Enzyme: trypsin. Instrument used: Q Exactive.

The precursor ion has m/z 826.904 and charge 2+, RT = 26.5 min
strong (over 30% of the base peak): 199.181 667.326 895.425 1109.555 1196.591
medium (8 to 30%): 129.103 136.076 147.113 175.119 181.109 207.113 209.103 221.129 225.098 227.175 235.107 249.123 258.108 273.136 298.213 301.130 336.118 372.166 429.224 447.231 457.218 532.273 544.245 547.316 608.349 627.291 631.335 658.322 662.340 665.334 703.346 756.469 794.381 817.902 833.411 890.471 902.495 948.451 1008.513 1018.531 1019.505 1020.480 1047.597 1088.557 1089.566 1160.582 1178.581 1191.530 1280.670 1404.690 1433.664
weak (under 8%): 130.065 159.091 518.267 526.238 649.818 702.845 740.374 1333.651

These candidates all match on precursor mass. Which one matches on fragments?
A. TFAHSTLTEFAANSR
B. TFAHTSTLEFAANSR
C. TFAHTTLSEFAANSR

The answer is A. b and y ion matches: 16 for A, 13 for B and 12 for C.

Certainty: high, 99%
Annotation: 175.119: y1+; 181.109: internal AH-CO; 209.103: internal AH; 221.129: a2+; 225.098: internal HS; 249.123: b2+; 429.224: y4-H2O+; 447.231: y4+; 457.218: b4+; 518.267: y5+; 526.238: b5-H2O+; 544.245: b5+; 627.291: b6-H2O+; 658.322: y12-H2O++; 665.334: y6+; 667.326: y12++; 702.845: y13++; 740.374: b7-H2O+; 794.381: y7+; 817.902: precursor-H2O++; 895.425: y8+; 1008.513: y9+; 1109.555: y10+; 1178.581: y11-H2O+; 1196.591: y11+; 1333.651: y12+; 1404.690: y13+